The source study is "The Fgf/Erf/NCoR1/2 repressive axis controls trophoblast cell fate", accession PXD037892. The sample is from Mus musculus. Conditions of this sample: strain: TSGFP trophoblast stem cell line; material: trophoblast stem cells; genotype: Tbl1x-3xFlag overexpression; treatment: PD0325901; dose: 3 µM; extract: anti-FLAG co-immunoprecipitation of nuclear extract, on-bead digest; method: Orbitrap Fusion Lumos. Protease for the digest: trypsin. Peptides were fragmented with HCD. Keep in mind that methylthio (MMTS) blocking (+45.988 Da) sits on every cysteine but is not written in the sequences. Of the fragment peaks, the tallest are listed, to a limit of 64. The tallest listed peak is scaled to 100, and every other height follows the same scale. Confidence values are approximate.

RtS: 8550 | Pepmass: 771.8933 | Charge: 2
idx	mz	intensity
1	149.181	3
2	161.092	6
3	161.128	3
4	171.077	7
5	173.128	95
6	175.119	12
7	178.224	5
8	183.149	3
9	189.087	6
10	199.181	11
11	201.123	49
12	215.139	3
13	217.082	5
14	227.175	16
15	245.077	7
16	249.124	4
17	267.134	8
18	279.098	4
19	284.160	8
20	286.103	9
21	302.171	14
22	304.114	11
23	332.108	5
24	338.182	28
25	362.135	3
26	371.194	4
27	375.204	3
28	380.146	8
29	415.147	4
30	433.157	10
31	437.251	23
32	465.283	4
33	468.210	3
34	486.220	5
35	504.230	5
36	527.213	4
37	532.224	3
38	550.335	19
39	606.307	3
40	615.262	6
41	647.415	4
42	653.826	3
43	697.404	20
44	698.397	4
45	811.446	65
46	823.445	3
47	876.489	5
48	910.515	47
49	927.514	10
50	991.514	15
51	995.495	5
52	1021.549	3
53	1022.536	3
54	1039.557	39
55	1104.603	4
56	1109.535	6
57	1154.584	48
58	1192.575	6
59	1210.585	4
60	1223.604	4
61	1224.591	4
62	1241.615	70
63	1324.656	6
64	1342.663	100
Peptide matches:
1) SITSDEVNFLVYR, high
Precursor mass error: -0.3 ppm | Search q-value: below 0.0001 | Source protein: F-box-like/WD repeat-containing protein TBL1X (Tbl1x, Q9QXE7) | Location: 2-14 | Neutral mass: 1541.772 Da | Stretches of unproven order: S1-I2
Interpreted peaks: int(TS-28) 161.09; int(TS-18) 171.08; a2 173.13; y1 175.12; int(TS) 189.09; b2 201.12; int(IT) 215.14; int(DE-28) 217.08; int(DE) 245.08; b3-18 284.16; int(TSD-18) 286.10; b3 302.17; int(TSD) 304.11; int(SDE) 332.11; y2 338.18; b4-18 371.19; int(NFL) 375.20; int(TSDE) 433.16; y3 437.25; b5-18 486.22; b5 504.23; y4 550.34; b6-18 615.26; y5 697.40; y6 811.45; y7 910.52; y8-18 1021.55; y8-17 1022.54; y8 1039.56; y9 1154.58; y10-18 1223.60; y10-17 1224.59; y10 1241.62; y11-18 1324.66; y11 1342.66